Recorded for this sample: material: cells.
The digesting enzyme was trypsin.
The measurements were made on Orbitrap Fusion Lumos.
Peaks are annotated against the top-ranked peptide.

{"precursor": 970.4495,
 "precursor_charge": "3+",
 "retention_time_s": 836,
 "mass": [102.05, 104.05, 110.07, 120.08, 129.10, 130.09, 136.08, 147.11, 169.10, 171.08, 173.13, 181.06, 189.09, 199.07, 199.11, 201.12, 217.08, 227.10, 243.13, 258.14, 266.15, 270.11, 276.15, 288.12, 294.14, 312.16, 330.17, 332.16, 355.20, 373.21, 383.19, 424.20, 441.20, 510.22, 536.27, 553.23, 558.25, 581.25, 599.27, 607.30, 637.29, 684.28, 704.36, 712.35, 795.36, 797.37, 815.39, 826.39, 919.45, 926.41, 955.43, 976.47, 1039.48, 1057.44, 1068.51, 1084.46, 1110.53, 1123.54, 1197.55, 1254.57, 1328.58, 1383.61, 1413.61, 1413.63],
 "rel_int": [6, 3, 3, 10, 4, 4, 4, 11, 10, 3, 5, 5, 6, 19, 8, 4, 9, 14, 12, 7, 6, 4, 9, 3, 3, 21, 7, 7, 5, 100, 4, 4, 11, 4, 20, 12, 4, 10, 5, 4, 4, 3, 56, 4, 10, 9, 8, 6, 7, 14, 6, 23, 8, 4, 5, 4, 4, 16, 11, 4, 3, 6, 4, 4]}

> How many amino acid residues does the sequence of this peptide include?
Peptide length = 26 residues.

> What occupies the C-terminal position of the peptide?
It is lysine (K).

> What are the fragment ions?
147.11,y1
276.15,y2
373.21,y3
536.27,y4
607.30,y5
704.36,y6
919.45,y8
976.47,y9
1123.54,y10
1254.57,y11
1383.61,y12
217.08,b2
330.17,b3
1413.63,b13
129.10,y1-H2O
130.09,y1-NH3
258.14,y2-H2O
355.20,y3-H2O
815.39,y7-NH3
199.07,b2-H2O
312.16,b3-H2O
441.20,b4-H2O
599.27,b6-H2O
712.35,b7-H2O
102.05,a1
189.09,a2
169.10,int PA
173.13,int SL-CO
199.11,int PE-CO
201.12,int SL
227.10,int PE
243.13,int LE
270.11,int ESA-H2O
288.12,int ESA
332.16,int PAY
424.20,int GTHQ
558.25,int PAYPE
104.05,imm(M)
110.07,imm(H)
120.08,imm(F)
136.08,imm(Y)

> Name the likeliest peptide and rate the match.
ESLESALMGTHQELEMFGSQPAYPEK (0.99)

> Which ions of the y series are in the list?
y1, y2, y3, y4, y5, y6, y8, y9, y10, y11 and y12.

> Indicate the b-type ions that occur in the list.
b2, b3 and b13.

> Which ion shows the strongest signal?
Assignment for m/z 373.21: y3, i.e. the last 3 residues (PEK), charge 1+.

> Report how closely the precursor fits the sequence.
We calculate m/z 970.4492, so the error is +0.3 ppm.